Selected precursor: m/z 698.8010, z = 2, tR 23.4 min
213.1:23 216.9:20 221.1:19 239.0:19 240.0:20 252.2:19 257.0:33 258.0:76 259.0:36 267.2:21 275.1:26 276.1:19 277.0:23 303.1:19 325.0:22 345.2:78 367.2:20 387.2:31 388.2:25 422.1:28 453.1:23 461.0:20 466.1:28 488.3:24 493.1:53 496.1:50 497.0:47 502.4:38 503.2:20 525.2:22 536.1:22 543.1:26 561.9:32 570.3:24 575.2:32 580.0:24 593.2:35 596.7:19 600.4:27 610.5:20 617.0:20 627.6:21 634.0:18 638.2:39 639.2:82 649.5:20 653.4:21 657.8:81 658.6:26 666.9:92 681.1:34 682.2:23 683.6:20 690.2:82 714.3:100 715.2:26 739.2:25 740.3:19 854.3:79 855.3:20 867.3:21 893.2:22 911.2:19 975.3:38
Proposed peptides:
- EM[Oxidation]EHGGFGNFQK	99%
Formula: C60H85N17O20S
Monoisotopic mass: 1395.5877 Da
Matched intensity: 21%
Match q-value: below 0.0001
Source protein: Probable NADH-dependent butanol dehydrogenase 2 (yugK, O05240)
Taxon: Bacillus subtilis
Measured neutral mass: 1395.587 Da
Residues the ladder does not order: E1-M2, Q11-K12
Fragment matches: 275.1 (y2); 422.1 (y3); 536.1 (y4); 593.2 (y5); 740.3 (y6); 854.3 (y8); 496.1 (y9²⁺); 277.0 (b2); 543.1 (b4); 975.3 (b9); 257.0 (y2-H2O); 575.2 (y5-H2O); 525.2 (b4-H2O); 855.3 (y8 M+1)

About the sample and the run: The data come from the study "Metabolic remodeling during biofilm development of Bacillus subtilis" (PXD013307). Species of origin: Bacillus subtilis subsp. subtilis NCIB 3610 = ATCC 6051 = DSM 10. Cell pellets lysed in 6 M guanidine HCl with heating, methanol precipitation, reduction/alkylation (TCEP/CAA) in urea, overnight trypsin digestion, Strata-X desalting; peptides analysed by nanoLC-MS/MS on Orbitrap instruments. Sample conditions: strain: NCIB 3610; material: pellicle biofilm cells; time: 28 h. Protease for the digest: trypsin. Tandem mass spectra were obtained by HCD. Low-resolution MS/MS; allow 0.5 m/z on fragment masses.